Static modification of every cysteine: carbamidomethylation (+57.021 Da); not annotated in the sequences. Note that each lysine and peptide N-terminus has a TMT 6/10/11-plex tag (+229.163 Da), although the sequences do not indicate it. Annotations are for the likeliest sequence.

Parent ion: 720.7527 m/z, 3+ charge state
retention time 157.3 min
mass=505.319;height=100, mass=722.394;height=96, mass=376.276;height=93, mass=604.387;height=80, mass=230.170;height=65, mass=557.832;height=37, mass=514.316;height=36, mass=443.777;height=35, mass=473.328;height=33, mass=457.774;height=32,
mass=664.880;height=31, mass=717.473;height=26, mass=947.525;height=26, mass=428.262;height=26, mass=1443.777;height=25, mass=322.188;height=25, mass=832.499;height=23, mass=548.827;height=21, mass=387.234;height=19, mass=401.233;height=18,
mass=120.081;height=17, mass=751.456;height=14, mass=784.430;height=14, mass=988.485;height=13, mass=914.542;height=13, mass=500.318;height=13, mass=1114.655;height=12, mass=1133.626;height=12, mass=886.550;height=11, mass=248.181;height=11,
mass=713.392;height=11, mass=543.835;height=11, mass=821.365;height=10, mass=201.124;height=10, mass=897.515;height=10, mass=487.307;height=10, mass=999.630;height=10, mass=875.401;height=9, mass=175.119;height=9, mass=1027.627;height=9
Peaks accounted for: 376.28: y(1)+ +K; 505.32: y(2)+ +E; 604.39: y(3)+ +V; 717.47: y(4)+ +L; 832.50: y(5)+ +D; 947.53: y(6)+ +D; 1133.63: y(8)+ +SV; 401.23: b(4)++; 914.54: b(5)+ +L; 457.77: b(5)++; 1027.63: b(6)+ +L; 514.32: b(6)++; 1114.66: b(7)+ +S; 557.83: b(7)++; 664.88: b(9)++ +VD; 1443.78: b(10)+ +D; 722.39: b(10)++; 487.31: y(2)-H2O+; 784.43: b(4)-NH3+; 897.52: b(5)-NH3+; 548.83: b(7)-H2O++; 713.39: b(10)-H2O++; 886.55: a(5)+; 999.63: a(6)+; 201.12: internal LS; 230.17: tag ion
Best match: RWQTLLSVDDLVEK
Match confidence: secure, 99%
Monoisotopic mass: 2159.2356 Da
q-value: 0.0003
Taxon: Homo sapiens
Order not shown by the fragments: R1-T4

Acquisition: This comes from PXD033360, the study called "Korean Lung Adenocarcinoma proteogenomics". Material from Homo sapiens was analysed. The enzyme used for digestion was trypsin. Acquisition: HCD on Q Exactive.